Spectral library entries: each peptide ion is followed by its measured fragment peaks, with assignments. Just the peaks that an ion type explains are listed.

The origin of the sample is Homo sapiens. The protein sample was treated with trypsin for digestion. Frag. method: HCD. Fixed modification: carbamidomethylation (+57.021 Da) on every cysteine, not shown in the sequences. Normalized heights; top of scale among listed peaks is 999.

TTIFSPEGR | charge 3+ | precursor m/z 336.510
m/z 229.62 intensiteit 999 "y4(2+)" / m/z 458.24 intensiteit 942 "y4" / m/z 361.18 intensiteit 701 "y3" / m/z 232.14 intensiteit 638 "y2" /
m/z 298.18 intensiteit 441 "b3-18" / m/z 343.17 intensiteit 269 "y3-18" / m/z 120.08 intensiteit 211 "F immonium" / m/z 316.19 intensiteit 204 "b3" /
m/z 545.27 intensiteit 199 "y5" / m/z 187.14 intensiteit 150 "int. TI-28" / m/z 203.10 intensiteit 130 "b2" / m/z 185.09 intensiteit 128 "b2-18" /
m/z 220.62 intensiteit 122 "y4-18(2+)" / m/z 463.26 intensiteit 118 "b4" / m/z 233.17 intensiteit 117 "int. IF-28" / m/z 692.34 intensiteit 105 "y6" /
m/z 550.29 intensiteit 100 "b5" / m/z 674.33 intensiteit 96 "y6-18" / m/z 227.10 intensiteit 86 "int. PE" / m/z 175.12 intensiteit 79 "y1" /
m/z 235.11 intensiteit 78 "int. FS" / m/z 440.23 intensiteit 51 "y4-18" / m/z 264.13 intensiteit 48 "y5-18(2+)" / m/z 261.16 intensiteit 48 "int. IF" /
m/z 175.11 intensiteit 47 "a2" / m/z 532.28 intensiteit 43 "b5-18" / m/z 215.14 intensiteit 42 "int. TI"
Match probability: 99%

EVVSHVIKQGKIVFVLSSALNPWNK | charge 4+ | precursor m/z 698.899
m/z 544.29 intensiteit 999 "y4" / m/z 658.33 intensiteit 371 "y5" / m/z 771.41 intensiteit 351 "y6" / m/z 261.15 intensiteit 346 "y2" /
m/z 398.18 intensiteit 247 "int. NPW" / m/z 746.42 intensiteit 245 "b7-18" / m/z 201.12 intensiteit 233 "a2" / m/z 219.15 intensiteit 228 "int. VF-28" /
m/z 284.14 intensiteit 226 "int. PW" / m/z 633.33 intensiteit 211 "b6-18" / m/z 120.08 intensiteit 208 "F immonium" / m/z 651.34 intensiteit 203 "b6" /
m/z 764.43 intensiteit 201 "b7" / m/z 534.26 intensiteit 190 "b5-18" / m/z 833.00 intensiteit 185 "b15(2+) M+1" / m/z 842.45 intensiteit 174 "y7" /
m/z 1016.51 intensiteit 173 "y9" / m/z 247.14 intensiteit 169 "int. VF" / m/z 129.10 intensiteit 165 "y1-18" / m/z 929.48 intensiteit 162 "y8" /
m/z 823.99 intensiteit 160 "b15-18(2+) M+1" / m/z 447.23 intensiteit 153 "y3" / m/z 823.49 intensiteit 140 "b15-18(2+)" / m/z 832.50 intensiteit 126 "b15(2+)" /
m/z 324.16 intensiteit 108 "int. VSH" / m/z 256.14 intensiteit 105 "int. PW-28" / m/z 641.30 intensiteit 105 "y5-17" / m/z 229.12 intensiteit 102 "b2" /
m/z 527.26 intensiteit 100 "y4-17" / m/z 552.27 intensiteit 87 "b5" / m/z 228.13 intensiteit 81 "int. LN" / m/z 225.10 intensiteit 80 "int. SH" /
m/z 773.95 intensiteit 78 "b14-18(2+)"
Match probability: 99%

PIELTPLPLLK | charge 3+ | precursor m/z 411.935
m/z 470.34 intensiteit 999 "y4" / m/z 183.15 intensiteit 863 "a2" / m/z 211.15 intensiteit 715 "b2" / m/z 340.19 intensiteit 476 "b3" /
m/z 260.20 intensiteit 396 "y2" / m/z 536.31 intensiteit 393 "b5-18" / m/z 453.27 intensiteit 305 "b4" / m/z 147.11 intensiteit 271 "y1" /
m/z 554.32 intensiteit 270 "b5" / m/z 680.47 intensiteit 259 "y6" / m/z 324.23 intensiteit 240 "int. LPL" / m/z 235.67 intensiteit 217 "y4(2+)" /
m/z 129.10 intensiteit 203 "y1-18" / m/z 373.28 intensiteit 94 "y3" / m/z 102.06 intensiteit 92 "E immonium" / m/z 130.09 intensiteit 91 "y1-17" /
m/z 242.19 intensiteit 84 "y2-18" / m/z 526.33 intensiteit 74 "a5" / m/z 340.74 intensiteit 67 "y6(2+)" / m/z 425.27 intensiteit 66 "a4" /
m/z 583.43 intensiteit 66 "y5"
Match probability: 99%